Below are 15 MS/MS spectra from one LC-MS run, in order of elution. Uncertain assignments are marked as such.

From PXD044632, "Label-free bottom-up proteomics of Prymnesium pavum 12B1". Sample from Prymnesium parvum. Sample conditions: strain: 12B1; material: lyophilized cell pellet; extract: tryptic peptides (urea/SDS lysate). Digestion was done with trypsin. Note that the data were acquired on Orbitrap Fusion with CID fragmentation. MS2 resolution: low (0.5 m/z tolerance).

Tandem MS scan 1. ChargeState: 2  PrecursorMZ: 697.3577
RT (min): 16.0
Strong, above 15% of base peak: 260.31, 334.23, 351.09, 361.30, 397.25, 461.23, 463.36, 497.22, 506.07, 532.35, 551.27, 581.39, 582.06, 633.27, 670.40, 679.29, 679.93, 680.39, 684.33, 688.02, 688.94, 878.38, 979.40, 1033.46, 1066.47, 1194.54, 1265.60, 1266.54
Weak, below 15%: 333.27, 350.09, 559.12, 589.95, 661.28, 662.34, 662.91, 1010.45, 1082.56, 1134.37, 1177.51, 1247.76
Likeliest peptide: KAQSTESTAETLK
Probability correct: 99%
What each peak is:
260.31: y2
361.30: y3
397.25: b4-H2O
633.27: y12++
662.34: y6
878.38: y8
979.40: y9
1033.46: b10
1066.47: y10
1134.37: b11
1177.51: y11-NH3
1194.54: y11
1265.60: y12
1266.54: y12 isotope

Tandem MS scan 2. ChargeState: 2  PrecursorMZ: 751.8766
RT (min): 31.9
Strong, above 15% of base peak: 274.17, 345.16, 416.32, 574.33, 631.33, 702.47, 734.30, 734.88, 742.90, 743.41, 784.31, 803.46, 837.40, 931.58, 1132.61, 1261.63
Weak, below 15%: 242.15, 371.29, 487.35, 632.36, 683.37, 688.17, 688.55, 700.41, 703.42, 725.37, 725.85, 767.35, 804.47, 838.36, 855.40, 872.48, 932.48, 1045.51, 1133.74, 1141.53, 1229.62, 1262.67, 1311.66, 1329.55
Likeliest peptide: QLESNQTAGSAAAVR
Probability correct: 99%
What each peak is:
242.15: b2
274.17: y2
345.16: y3
371.29: b3
416.32: y4
487.35: y5
574.33: y6
631.33: y7
632.36: y7 isotope
683.37: b6-NH3
688.17: y14++
700.41: b6
702.47: y8
703.42: y8 isotope
742.90: precursor-H2O++
784.31: b7-NH3
803.46: y9
804.47: y9 isotope
855.40: b8-NH3
872.48: b8
931.58: y10
932.48: y10 isotope
1045.51: y11
1132.61: y12
1133.74: y12 isotope
1141.53: b12-NH3
1229.62: b13
1261.63: y13
1262.67: y13 isotope
1311.66: b14-NH3

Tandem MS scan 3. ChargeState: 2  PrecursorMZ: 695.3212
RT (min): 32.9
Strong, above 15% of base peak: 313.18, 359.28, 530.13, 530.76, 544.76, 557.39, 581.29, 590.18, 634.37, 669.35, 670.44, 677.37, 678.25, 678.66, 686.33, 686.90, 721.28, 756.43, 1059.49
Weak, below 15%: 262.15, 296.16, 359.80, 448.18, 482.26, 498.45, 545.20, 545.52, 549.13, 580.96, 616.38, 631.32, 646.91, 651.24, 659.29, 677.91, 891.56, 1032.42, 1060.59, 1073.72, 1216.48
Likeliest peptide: SSAAMDASPPQATR
Probability correct: 90%
What each peak is:
448.18: b5
545.20: b6-H2O
616.38: b7-H2O
634.37: b7
669.35: y6
670.44: y6 isotope
686.33: precursor-H2O++
721.28: b8
756.43: y7
1073.72: y10

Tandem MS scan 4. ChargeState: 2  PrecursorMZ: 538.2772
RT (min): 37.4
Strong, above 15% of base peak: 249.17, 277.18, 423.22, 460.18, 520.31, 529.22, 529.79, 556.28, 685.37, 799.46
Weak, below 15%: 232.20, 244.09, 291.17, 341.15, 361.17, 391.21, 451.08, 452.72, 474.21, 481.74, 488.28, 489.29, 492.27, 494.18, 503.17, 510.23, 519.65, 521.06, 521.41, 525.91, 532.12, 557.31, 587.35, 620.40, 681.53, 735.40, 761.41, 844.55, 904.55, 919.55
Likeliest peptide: IYNEPQVGR
Probability correct: 99%
What each peak is:
232.20: y2
249.17: a2
277.18: b2
391.21: b3
481.74: y8++
492.27: a4
503.17: b4-NH3
520.31: b4
529.22: precursor-H2O++
556.28: y5
557.31: y5 isotope
685.37: y6
799.46: y7
844.55: b7

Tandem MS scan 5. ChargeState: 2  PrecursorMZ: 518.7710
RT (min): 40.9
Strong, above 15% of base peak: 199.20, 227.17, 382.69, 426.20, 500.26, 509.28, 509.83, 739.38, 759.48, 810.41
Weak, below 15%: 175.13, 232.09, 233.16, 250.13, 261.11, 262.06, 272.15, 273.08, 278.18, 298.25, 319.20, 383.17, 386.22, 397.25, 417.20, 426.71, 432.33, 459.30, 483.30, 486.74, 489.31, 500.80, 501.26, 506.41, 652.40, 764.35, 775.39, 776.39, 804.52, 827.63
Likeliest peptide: LLASYNAER
Probability correct: 99%
What each peak is:
175.13: y1
199.20: a2
227.17: b2
298.25: b3
489.31: y4
509.83: precursor-H2O++
652.40: y5
739.38: y6
810.41: y7

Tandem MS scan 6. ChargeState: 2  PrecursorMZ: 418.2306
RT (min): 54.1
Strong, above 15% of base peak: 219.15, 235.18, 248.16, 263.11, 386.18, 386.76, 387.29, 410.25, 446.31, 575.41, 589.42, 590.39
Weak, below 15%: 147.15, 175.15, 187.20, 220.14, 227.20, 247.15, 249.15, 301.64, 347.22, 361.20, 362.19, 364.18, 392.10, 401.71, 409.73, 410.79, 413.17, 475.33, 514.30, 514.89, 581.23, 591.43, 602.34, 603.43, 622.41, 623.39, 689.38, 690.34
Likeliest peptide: M(+15.99)VDLITK
Probability correct: 90%
What each peak is:
147.15: y1
219.15: a2
247.15: b2
248.16: y2
361.20: y3
362.19: b3
475.33: b4
589.42: y5
689.38: b6

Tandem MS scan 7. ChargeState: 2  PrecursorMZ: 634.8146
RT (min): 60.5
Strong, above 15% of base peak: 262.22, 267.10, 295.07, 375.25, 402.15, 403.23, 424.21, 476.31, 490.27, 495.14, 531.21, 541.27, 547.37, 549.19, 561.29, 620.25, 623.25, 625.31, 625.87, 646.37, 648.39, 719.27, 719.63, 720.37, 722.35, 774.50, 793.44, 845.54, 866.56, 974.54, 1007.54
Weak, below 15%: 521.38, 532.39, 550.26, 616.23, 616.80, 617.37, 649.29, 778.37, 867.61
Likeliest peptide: MYEAQVATLSR
Probability correct: 99%
What each peak is:
262.22: y2
267.10: a2
295.07: b2
375.25: y3
424.21: b3
476.31: y4
495.14: b4
547.37: y5
623.25: b5
625.87: precursor-H2O++
646.37: y6
722.35: b6
774.50: y7
793.44: b7
845.54: y8
974.54: y9
1007.54: b9

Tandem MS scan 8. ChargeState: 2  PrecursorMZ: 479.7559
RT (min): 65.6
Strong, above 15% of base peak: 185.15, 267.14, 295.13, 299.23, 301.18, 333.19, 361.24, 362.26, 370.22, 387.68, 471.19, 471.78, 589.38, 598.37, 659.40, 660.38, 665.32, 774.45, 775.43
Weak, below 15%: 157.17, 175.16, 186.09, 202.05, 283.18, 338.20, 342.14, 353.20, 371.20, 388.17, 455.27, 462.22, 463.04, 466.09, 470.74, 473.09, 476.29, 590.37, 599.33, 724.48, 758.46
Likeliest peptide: LANAIDWR
Probability correct: 99%
What each peak is:
157.17: a2 or y1-H2O
175.16: y1
185.15: b2
295.13: y4++
299.23: b3
353.20: b4-NH3
361.24: y2
362.26: y2 isotope
370.22: b4
371.20: b4 isotope
387.68: y6++
455.27: a5
470.74: precursor-H2O++
476.29: y3
589.38: y4
590.37: y4 isotope
598.37: b6
599.33: b6 isotope
660.38: y5
774.45: y6
775.43: y6 isotope

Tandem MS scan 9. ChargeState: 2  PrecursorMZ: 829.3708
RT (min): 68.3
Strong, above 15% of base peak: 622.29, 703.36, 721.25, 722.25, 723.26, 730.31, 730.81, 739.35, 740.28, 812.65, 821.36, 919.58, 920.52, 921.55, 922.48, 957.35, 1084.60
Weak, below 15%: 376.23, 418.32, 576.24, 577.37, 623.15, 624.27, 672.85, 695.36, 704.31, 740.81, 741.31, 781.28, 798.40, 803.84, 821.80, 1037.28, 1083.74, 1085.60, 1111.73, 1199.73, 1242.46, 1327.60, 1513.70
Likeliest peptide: VTMEDYPEAGM(+15.99)SALK
Probability correct: 90%
What each peak is:
418.32: y4
576.24: b5
622.29: y6
721.25: b6-H2O
739.35: b6
821.36: precursor-NH3++
919.58: y9
1327.60: b12

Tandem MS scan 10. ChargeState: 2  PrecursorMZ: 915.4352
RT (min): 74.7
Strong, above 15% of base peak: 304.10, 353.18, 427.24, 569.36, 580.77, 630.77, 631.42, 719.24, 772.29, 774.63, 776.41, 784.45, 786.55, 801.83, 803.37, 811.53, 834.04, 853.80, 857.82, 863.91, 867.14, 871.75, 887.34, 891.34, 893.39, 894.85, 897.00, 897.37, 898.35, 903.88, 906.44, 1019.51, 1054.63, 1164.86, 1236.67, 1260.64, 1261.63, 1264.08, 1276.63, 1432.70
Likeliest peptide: AALAAGVAADGGEGAEGWTR
Probability correct: 90%
What each peak is:
719.24: y6
776.41: y7
811.53: b10
906.44: precursor-H2O++
1019.51: y10
1054.63: b13
1276.63: y13
1432.70: y15

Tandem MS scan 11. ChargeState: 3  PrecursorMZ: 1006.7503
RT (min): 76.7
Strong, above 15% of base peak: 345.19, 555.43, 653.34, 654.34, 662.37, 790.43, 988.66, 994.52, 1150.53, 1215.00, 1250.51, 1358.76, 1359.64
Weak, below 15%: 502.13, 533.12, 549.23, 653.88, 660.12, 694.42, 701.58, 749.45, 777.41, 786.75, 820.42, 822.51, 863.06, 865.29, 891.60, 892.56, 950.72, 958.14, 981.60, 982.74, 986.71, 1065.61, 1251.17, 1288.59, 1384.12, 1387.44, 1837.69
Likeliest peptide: GFNSIAEDDEEEEPDEFPEGQAHAAER
Probability correct: 60%
Other contenders: anything else (40%)
What each peak is:
502.13: b5-NH3
533.12: y10++
777.41: y14++
822.51: y8-NH3
1065.61: y10
1150.53: y20++
1215.00: y21++
1250.51: y22++

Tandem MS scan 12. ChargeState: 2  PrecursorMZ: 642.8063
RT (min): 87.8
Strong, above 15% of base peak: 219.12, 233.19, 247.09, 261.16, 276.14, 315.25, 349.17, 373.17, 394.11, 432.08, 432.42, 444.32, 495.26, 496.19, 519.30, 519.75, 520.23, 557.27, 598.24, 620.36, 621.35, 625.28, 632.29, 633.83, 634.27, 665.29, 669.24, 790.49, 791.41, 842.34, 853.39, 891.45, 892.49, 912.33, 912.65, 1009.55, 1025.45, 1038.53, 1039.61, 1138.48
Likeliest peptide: DMFTGLTSGVEK
Probability correct: 99%
What each peak is:
219.12: a2
247.09: b2
276.14: y2
394.11: b3
432.42: y4
495.26: b4
496.19: b4 isotope
519.30: y5
519.75: y10++
620.36: y6
621.35: y6 isotope
633.83: precursor-H2O++
665.29: b6
790.49: y8
791.41: y8 isotope
853.39: b8
891.45: y9
892.49: y9 isotope
1009.55: b10
1038.53: y10
1039.61: y10 isotope
1138.48: b11

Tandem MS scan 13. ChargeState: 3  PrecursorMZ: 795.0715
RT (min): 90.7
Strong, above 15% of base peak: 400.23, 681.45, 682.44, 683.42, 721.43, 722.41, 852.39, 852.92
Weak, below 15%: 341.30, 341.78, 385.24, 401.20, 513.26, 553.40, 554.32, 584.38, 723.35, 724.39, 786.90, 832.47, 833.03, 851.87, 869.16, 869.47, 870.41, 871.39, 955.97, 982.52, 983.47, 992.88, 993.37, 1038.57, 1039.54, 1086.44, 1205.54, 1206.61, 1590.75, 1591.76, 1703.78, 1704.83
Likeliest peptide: LAAEPAPAPPTDDVDELPALPAGR
Probability correct: 90%
What each peak is:
341.30: y7++
385.24: b4
400.23: y4
401.20: y4 isotope
513.26: y5
553.40: b6
554.32: b6 isotope
584.38: y6
681.45: y7
721.43: b8
852.39: b17++
1038.57: y10
1039.54: y10 isotope

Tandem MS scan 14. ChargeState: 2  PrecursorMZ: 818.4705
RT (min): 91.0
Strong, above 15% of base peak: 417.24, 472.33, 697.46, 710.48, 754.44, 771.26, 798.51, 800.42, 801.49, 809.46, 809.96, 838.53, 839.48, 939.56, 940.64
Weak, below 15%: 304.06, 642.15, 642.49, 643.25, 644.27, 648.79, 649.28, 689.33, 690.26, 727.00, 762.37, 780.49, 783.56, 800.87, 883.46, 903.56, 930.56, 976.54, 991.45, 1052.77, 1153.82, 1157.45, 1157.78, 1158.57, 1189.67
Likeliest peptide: VAALQTLTPVPDALAR
Probability correct: 90%
What each peak is:
642.49: y6
697.46: b7
780.49: b8-H2O
798.51: b8
809.46: precursor-H2O++
838.53: y8
839.48: y8 isotope
939.56: y9
940.64: y9 isotope
976.54: b10-H2O
1052.77: y10
1153.82: y11
1189.67: b12-NH3

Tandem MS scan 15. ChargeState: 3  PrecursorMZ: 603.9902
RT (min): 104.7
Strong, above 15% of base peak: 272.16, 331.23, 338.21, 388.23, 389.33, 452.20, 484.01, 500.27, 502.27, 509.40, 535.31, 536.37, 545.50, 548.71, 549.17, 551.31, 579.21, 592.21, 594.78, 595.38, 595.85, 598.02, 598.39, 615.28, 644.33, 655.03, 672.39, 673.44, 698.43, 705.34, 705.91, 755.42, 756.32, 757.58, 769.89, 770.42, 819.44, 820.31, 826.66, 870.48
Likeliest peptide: SAIETLVPHLVAPFC(+57.02)R
Probability correct: 99%
What each peak is:
272.16: b3
500.27: y8++
502.27: b5
548.71: y9++
551.31: y14+++
579.21: y4
615.28: b6
655.03: y11++
705.34: y12++
769.89: y13++
826.66: y14++